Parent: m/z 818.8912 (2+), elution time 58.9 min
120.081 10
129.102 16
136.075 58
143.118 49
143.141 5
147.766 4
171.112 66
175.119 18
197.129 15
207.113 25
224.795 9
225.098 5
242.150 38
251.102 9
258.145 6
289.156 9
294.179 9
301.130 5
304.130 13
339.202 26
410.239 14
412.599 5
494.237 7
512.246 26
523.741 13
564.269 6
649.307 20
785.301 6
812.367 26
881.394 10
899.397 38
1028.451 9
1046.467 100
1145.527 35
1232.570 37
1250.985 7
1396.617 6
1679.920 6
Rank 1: GLAYSVFSYHSSYR
Assignment confidence: very strong, 99%
Share of listed intensity explained: 76%
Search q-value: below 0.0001
Organism: Priestia megaterium
Observed mass: 1635.768 Da
Ion assignments: imm F 120.081, imm Y 136.075, a2 143.118, b2 171.112, y1 175.119, int. HS 225.098, b3 242.150, int. YS 251.102, int. YH 301.130, y4-H2O 494.237, y4 512.246, y8++ 523.741, y9-H2O++ 564.269, y5 649.307, y6 812.367, y7-H2O 881.394, y7 899.397, y8-H2O 1028.451, y8 1046.467, y9 1145.527, y10 1232.570

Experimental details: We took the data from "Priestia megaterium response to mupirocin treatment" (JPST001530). This sample is of Priestia megaterium NBRC 15308 = ATCC 14581 origin. Proteomic analysis of Priestia megaterium cells on a Q Exactive mass spectrometer. Experimental condition: strain: NBRC 15308 (ATCC 14581). Enzyme used for proteolysis: trypsin. Data acquired on Q Exactive.